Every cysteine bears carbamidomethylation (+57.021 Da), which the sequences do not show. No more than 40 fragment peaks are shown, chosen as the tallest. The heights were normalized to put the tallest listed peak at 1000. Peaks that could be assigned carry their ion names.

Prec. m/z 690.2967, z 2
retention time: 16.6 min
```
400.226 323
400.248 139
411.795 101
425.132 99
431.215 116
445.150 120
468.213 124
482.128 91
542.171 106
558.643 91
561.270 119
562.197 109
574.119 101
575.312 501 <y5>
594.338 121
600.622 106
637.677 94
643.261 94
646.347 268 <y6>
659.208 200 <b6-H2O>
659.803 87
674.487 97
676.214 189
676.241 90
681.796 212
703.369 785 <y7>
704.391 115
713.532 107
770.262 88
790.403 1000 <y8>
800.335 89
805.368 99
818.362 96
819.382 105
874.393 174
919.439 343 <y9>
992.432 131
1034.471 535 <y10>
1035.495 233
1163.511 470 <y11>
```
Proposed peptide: SEEDESGAGELTR 99%
Mods: none
Error: -4.3 ppm
Bonds covered: 7 of 12
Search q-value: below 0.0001
Protein match: DNA replication licensing factor MCM7 (MCM7, Q3ZBH9)
Residues: 309-321
Organism: Bos taurus
Order not shown by the fragments: S1-E2, G9-R13

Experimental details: Organism of origin: Bos taurus. The sample was digested using trypsin. For these measurements the instrument was timsTOF Pro.